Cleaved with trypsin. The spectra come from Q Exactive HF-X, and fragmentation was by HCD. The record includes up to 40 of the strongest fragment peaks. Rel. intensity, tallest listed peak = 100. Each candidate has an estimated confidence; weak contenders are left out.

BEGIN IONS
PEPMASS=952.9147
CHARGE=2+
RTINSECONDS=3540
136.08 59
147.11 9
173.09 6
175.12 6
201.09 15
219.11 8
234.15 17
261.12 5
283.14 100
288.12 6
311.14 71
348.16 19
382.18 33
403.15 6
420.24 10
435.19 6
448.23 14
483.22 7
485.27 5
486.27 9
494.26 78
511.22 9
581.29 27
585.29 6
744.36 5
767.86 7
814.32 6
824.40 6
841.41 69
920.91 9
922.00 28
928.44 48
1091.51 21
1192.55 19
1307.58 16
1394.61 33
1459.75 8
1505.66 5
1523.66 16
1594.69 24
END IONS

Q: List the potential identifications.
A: YFAESDTYSPYSPYSK (0.99)

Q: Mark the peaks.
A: 136.08 -> imm(Y), 147.11 -> y1, 173.09 -> internal AE-CO, 201.09 -> internal AE, 219.11 -> internal FA, 234.15 -> y2, 261.12 -> internal PY, 283.14 -> a2, 288.12 -> internal AES, 311.14 -> b2, 348.16 -> internal FAE, 382.18 -> b3, 403.15 -> internal AESD, 435.19 -> internal FAES, 483.22 -> a4, 494.26 -> y4, 511.22 -> b4, 581.29 -> y5, 744.36 -> y6, 814.32 -> b7, 841.41 -> y7, 928.44 -> y8, 1091.51 -> y9, 1192.55 -> y10, 1307.58 -> y11, 1394.61 -> y12, 1505.66 -> y13-H2O, 1523.66 -> y13, 1594.69 -> y14

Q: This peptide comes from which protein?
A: Extrinsic protein in photosystem II (Esi_0099_0089, D8LUC2), residues 85 to 100.

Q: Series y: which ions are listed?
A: y1, y2, y4, y5, y6, y7, y8, y9, y10, y11, y12, y13 and y14.

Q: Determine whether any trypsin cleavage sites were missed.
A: Count: 0.